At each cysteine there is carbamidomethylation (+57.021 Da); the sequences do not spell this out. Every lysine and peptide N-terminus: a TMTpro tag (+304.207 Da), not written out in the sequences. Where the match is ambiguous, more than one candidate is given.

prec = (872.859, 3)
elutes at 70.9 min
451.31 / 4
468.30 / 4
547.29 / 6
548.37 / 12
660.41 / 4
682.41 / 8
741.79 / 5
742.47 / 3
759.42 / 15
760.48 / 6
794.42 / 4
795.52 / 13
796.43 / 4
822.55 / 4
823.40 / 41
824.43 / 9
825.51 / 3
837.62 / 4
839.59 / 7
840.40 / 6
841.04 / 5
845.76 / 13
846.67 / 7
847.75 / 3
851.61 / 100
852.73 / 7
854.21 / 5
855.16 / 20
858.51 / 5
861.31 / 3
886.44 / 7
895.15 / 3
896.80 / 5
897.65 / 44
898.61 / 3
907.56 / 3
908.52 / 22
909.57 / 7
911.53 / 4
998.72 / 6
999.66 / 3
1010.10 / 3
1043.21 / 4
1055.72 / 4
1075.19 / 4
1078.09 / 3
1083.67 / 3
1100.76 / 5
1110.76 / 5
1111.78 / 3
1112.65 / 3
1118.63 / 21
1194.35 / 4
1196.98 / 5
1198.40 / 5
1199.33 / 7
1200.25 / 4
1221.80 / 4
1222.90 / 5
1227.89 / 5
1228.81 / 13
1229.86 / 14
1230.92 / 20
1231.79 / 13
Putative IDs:
1. YTIIIPENLKPQM[+15.9949]K - 99%
Modifications: oxidation on M13; Molecular formula: C102[13C]21H205N21[15N]6O31S; Calculated mass: 2615.5542 Da; Intensity explained: 31%; Bond coverage: 7 of 13; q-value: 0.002
Ion assignments: 451.31: y1, 468.30: b1, 682.41: b3, 795.52: b4, 796.43: b4 isotope, 823.40: y4, 824.43: y4 isotope, 855.16: y9++, 897.65: b10++, 908.52: b5, 909.57: b5 isotope, 911.53: y10++, 1010.10: b12++, 1083.67: b13++

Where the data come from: In terms of species, the sample is from Homo sapiens. Sample details: material: retina (macular punch inferior to fovea); mixed in multiplex: post-mortem interval 12 h and 18 h, 7 donors; fraction: high pH fraction 35% acetonitrile. Digestion of the proteins employed trypsin. Precursors were fragmented using CID; instrument: Orbitrap Eclipse. Low-resolution MS/MS; allow 0.5 m/z on fragment masses.